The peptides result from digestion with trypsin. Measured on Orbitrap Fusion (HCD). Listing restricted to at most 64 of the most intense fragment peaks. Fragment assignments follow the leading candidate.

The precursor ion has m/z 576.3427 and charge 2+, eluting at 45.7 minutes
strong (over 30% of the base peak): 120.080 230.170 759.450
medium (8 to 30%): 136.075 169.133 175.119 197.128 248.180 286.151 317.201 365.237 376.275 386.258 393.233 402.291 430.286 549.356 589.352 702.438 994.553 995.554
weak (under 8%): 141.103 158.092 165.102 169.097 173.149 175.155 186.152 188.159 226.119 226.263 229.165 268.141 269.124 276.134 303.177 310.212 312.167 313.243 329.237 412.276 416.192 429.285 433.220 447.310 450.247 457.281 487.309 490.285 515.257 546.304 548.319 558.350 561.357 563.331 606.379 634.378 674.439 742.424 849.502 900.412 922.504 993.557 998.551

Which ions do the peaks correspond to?
mz,ion
120.08,F immonium
136.08,Y immonium
158.09,y1-NH3
169.13,int. PV-CO
175.12,y1
197.13,int. PV
230.17,whole tag
276.13,int. FQ
286.15,y2-NH3
303.18,y2
310.21,int. PVL
365.24,a1
393.23,b1
433.22,y3-NH3
450.25,y3
457.28,int. PVLF
490.29,b2
546.30,y4-NH3
561.36,a3
563.33,y4
589.35,b3
674.44,a4
702.44,b4
742.42,y6-NH3
759.45,y6
849.50,b5

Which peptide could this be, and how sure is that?
[TMT6plex]-YPVLFQR [almost certain, 99%]

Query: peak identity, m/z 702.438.
m/z 702.438 corresponds to b4, i.e. the first 4 residues (YPVL), charge 1+.

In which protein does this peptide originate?
A-kinase anchor protein 13 (AKAP13, Q12802), residues 2153 to 2159.